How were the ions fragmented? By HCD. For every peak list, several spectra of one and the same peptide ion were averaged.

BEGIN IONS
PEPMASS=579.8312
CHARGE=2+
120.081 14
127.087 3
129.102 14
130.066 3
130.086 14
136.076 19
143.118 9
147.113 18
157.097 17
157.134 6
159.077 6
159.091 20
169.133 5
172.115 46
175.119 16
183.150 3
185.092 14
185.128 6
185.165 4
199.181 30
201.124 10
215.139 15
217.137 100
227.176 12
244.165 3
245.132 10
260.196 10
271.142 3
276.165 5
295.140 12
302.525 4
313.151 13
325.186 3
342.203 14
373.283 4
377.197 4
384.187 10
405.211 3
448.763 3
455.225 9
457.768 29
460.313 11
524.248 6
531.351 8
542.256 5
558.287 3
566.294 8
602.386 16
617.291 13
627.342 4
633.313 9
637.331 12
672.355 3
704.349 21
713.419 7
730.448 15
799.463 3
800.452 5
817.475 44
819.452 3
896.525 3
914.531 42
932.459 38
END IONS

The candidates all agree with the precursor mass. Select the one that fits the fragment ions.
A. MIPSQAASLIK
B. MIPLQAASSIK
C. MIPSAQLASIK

(A)
Matched b and y fragment ions: 11 for A, 6 for B and 8 for C.

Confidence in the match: high
Annotated peaks: y(1) at 147.113; y(2) at 260.196; y(3) at 373.283; y(4) at 460.313; y(5) at 531.351; y(6) at 602.386; y(7) at 730.448; y(8) at 817.475; y(9) at 914.531; y(9)^2 at 457.768; b(2) at 245.132; y(1)-H2O at 129.102; y(1)-NH3 at 130.086; y(7)-NH3 at 713.419; y(8)-H2O at 799.463; y(8)-NH3 at 800.452; y(9)-H2O at 896.525; y(9)-H2O^2 at 448.763; a(2) at 217.137; int. PS-CO at 157.097; int. AS at 159.077; int. PS at 185.092; int. LI-CO at 199.181; int. SL at 201.124; int. LI at 227.176; int. QAA at 271.142; int. PSQ-H2O at 295.140; int. PSQ at 313.151; int. PSQA at 384.187; int. PSQAA at 455.225; int. PSQAAS at 542.256